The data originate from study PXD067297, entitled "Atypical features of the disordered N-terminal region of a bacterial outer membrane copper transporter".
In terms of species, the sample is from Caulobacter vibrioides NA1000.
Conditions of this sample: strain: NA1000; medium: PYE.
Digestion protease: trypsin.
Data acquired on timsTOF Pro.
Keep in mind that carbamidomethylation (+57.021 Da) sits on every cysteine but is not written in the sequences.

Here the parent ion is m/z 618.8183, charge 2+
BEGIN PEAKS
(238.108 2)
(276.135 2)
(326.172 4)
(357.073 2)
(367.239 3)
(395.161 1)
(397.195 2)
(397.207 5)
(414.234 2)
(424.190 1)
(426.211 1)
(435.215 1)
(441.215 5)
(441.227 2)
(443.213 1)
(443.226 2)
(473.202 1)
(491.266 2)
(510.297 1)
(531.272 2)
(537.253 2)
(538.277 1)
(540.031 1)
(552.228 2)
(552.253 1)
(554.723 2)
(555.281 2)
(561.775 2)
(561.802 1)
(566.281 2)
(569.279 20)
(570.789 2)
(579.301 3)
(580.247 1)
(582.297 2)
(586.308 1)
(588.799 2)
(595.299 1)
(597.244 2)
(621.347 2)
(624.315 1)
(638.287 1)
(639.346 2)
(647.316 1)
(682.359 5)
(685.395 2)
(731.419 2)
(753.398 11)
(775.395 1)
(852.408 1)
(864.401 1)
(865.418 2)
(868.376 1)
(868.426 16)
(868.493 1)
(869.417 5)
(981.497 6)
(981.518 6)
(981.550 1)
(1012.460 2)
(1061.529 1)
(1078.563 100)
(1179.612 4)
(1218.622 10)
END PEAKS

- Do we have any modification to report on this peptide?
  No, there is none to report.

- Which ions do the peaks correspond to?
  326.17 int PID; 397.21 int PIDA; 424.19 y3-NH3+; 426.21 y7-NH3++; 441.22 y3+; 491.27 y8++; 531.27 y9-NH3++; 552.25 y4-NH3+; 555.28 b6+; 569.28 y4+; 682.36 y5+; 753.40 y6+; 868.43 y7+; 981.52 y8+; 1061.53 y9-NH3+; 1078.56 y9+; 1179.61 y10+

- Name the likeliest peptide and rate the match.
  GTPIDAIQHER (confidence 99%)

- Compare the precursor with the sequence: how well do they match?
  The calculated m/z comes out at 618.8202, for an error of -3.1 ppm.

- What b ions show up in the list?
  b6.

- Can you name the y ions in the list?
  y3, y4, y5, y6, y7, y8, y9 and y10.